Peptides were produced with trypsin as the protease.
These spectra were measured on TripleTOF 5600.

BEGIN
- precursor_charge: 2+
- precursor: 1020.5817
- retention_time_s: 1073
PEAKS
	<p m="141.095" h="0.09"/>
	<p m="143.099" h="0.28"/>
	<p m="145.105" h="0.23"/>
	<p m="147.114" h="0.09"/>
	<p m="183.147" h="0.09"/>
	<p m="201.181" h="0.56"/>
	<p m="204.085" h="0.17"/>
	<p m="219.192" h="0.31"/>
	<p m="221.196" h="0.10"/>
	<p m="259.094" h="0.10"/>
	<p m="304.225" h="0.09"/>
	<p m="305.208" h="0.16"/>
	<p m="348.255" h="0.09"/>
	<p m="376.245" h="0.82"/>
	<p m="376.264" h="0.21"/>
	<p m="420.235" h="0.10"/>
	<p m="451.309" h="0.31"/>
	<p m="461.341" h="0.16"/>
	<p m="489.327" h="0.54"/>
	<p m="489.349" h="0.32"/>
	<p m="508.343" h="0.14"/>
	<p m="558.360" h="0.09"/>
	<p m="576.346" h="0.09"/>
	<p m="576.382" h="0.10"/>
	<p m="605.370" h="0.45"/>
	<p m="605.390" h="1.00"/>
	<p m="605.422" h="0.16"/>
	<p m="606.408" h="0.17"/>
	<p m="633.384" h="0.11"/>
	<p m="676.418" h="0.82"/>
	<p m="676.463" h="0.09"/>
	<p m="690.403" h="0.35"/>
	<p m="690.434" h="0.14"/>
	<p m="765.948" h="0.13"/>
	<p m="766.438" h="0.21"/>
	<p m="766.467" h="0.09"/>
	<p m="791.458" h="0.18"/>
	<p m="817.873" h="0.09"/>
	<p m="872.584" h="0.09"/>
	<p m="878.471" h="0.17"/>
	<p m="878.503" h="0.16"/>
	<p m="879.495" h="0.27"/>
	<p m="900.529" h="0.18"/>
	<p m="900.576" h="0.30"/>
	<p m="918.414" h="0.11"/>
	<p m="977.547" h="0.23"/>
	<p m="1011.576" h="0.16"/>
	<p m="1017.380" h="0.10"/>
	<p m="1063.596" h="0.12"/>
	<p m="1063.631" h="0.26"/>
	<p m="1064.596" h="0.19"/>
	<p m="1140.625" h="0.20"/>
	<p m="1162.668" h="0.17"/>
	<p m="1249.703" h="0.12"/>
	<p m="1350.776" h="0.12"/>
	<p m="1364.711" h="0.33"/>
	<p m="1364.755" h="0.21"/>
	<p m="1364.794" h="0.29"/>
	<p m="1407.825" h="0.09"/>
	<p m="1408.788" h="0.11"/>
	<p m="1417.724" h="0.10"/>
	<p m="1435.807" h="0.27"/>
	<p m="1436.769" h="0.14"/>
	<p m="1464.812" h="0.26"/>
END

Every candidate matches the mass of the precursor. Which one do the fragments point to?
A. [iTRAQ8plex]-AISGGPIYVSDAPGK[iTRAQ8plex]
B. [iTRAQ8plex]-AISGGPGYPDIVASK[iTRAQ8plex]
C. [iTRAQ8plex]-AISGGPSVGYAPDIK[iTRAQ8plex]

Candidate A: [iTRAQ8plex]-AISGGPIYVSDAPGK[iTRAQ8plex]. In terms of matched b and y ions, the counts are 18 for A, 6 for B and 6 for C.

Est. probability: 99%
Fragment annotation: 451.309 -> y1, 508.343 -> y2, 605.390 -> y3, 676.418 -> y4, 791.458 -> y5, 878.503 -> y6, 977.547 -> y7, 1140.625 -> y8, 1350.776 -> y10, 1464.812 -> y12, 376.245 -> b1, 489.327 -> b2, 633.384 -> b4, 690.403 -> b5, 900.529 -> b7, 1063.596 -> b8, 1162.668 -> b9, 1249.703 -> b10, 1364.755 -> b11, 558.360 -> b3-H2O, 348.255 -> a1, 461.341 -> a2, 1011.576 -> precursor-H2O++